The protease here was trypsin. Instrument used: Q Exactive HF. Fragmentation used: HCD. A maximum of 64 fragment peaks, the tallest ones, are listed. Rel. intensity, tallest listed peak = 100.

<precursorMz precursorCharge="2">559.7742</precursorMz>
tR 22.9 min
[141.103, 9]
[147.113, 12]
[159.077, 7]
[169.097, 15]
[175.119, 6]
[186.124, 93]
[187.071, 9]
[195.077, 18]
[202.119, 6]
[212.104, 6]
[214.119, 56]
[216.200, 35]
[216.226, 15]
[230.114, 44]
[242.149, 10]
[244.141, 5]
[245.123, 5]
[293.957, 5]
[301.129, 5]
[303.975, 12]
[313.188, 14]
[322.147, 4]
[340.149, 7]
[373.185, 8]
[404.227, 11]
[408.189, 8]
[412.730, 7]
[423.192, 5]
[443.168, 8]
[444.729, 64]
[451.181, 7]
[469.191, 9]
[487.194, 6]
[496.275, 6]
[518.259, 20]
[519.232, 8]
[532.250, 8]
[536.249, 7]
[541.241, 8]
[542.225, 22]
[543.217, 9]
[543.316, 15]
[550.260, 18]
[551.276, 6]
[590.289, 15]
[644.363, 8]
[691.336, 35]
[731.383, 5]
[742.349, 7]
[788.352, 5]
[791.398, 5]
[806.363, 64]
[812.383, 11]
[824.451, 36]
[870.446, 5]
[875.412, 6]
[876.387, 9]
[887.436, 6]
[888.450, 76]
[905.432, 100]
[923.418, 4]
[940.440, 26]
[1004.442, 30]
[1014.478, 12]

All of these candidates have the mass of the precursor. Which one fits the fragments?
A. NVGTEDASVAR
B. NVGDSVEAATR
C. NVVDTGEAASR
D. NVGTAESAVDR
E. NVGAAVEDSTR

Final answer: C, NVVDTGEAASR. A count of matched b and y ions gives 3 for A, 3 for B, 8 for C, 3 for D and 3 for E.

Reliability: high
Identified fragments: 175.119 (y1) | 186.124 (a2) | 212.104 (AAS-H2O internal) | 214.119 (b2) | 230.114 (AAS internal) | 244.141 (y2-H2O) | 245.123 (y2-NH3) | 313.188 (b3) | 404.227 (y4) | 590.289 (y6) | 691.336 (y7) | 788.352 (y8-H2O) | 806.363 (y8) | 905.432 (y9)